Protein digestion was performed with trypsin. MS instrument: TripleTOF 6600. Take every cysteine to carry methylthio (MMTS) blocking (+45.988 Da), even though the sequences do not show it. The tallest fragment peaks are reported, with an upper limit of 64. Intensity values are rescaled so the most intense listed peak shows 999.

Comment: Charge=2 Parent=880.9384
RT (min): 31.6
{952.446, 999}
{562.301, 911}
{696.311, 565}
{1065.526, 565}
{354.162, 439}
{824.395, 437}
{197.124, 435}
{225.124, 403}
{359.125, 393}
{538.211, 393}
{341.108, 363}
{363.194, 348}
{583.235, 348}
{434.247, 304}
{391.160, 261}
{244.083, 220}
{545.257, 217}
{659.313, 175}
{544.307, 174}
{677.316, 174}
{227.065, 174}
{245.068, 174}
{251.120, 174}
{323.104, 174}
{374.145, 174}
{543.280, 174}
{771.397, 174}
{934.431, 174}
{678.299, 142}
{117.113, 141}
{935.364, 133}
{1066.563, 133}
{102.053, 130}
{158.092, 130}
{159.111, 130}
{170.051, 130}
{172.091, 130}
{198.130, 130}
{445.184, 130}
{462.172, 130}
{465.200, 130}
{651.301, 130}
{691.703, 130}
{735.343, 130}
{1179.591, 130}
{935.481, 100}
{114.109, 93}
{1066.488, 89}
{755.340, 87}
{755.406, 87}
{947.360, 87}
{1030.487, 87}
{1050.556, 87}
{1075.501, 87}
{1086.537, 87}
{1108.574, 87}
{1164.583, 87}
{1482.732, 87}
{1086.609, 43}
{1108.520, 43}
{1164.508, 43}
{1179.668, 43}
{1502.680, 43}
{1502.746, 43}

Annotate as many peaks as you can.
y3 = 363.194; y4 = 434.247; y5 = 562.301; y6 = 677.316; y7 = 824.395; y8 = 952.446; y9 = 1065.526; b2 = 225.124; b3 = 354.162; b5 = 583.235; b6 = 696.311; y1-NH3 = 158.092; y5-NH3 = 545.257; y6-H2O = 659.313; y8-H2O = 934.431; b6-H2O = 678.299; b9-H2O = 1066.488; b13-NH3 = 1482.732; a2 = 197.124; internal EDN-H2O = 341.108; internal EDN = 359.125; internal QFD = 391.160; Imm-E = 102.053; a2 isotope = 198.130

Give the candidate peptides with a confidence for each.
[Gln->pyro-Glu]-QIEDNLLQFDQATSR (high, 90%)

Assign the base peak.
Ion y8 is the peak at m/z 952.446: the last 8 residues (QFDQATSR), charge 1+.